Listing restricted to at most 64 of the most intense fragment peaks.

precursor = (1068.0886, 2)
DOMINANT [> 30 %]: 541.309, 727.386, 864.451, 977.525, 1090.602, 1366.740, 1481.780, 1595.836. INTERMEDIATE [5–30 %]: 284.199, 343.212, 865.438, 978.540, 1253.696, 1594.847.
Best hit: LGLEQLDLYLIHWPTPAR
Estimated confidence: near certain, 99%
Modifications: none
Elemental formula: C101H155N25O26
Monoisotopic mass: 2134.1575 Da
Explained intensity: 87%
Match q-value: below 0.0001
From protein: Oxidoreductase (RAM_34775, A0A9R0P331)
Position in protein: 98-115
Observed mass: 2134.163 Da
Residues the ladder does not order: L1-L3, E4-Q5, P14-T15, P16-R18
Fragment matches:
| m/z | ion |
|---|---|
| 343.212 | y_3 |
| 727.386 | y_6 |
| 864.451 | y_7 |
| 977.525 | y_8 |
| 1090.602 | y_9 |
| 1253.696 | y_10 |
| 1366.740 | y_11 |
| 1481.780 | y_12 |
| 284.199 | b_3 |
| 541.309 | b_5 |
| 1594.847 | b_13 |

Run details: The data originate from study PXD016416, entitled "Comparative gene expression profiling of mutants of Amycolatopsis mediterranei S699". The sample was sourced from Amycolatopsis mediterranei S699. Recorded for this sample: material: cells. Protein cleavage by trypsin. MS/MS acquired on Q Exactive.